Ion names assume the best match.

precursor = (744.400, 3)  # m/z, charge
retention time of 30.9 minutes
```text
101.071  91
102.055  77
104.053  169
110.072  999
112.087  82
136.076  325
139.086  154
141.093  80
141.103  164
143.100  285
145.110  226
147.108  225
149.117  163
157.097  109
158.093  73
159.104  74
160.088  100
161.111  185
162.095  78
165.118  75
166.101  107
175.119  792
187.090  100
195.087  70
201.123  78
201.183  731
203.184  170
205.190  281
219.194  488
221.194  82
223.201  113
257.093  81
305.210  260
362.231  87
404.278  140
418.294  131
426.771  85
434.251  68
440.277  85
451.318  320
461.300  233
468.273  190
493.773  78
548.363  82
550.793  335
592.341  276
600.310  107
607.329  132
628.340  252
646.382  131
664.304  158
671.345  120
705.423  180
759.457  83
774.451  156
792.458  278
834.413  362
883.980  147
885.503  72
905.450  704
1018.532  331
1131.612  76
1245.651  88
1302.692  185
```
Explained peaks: 175.119 is y1 +R; 664.304 is y6; 834.413 is y8 +GI; 905.450 is y9 +A; 1018.532 is y10 +I; 1131.612 is y11 +L; 1245.651 is y12 +N; 1302.692 is y13 +G; 362.231 is b1 +(+304.21)-G; 461.300 is b2 +V; 592.341 is b3 +M; 705.423 is b4 +I; 792.458 is b5 +S; 493.773 is b7^2+ +HG; 550.793 is b8^2+ +N; 607.329 is b9^2+ +L; 158.093 is y1-17; 774.451 is b5-18; 195.087 is int(HG); 201.123 is int(IS); 102.055 is imm. E; 104.053 is imm. M; 110.072 is imm. H; 112.087 is imm. R-17; 305.210 is tag ion
Candidate: (+304.21)-GVMISHGNLIAGITGMAER (99%)
Molecular formula: C88[13C]7H163N28[15N]O28S2 | Theoretical neutral mass: 2230.1869 Da | Share of listed intensity explained: 49% | From protein: long-chain-fatty-acid--CoA ligase (A0A3Q1GU37) | Position in protein: 287-305 | Protein's organism: Acanthochromis polyacanthus | Observed mass: 2230.178 Da | Residues whose order the peaks leave open: G12-I13, T14-E18

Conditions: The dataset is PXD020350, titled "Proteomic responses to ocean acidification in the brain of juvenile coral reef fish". Source species: Acanthochromis polyacanthus. Sample conditions: material: whole brain; time: juvenile, 5 weeks old; extract: protein, tryptic peptides, SCX fractionated; mixed channels: control and elevated CO2 (short-term, long-term, inter-generational) for sensitive and tolerant parental phenotypes. Protein cleavage by trypsin. Measured on Q Exactive HF.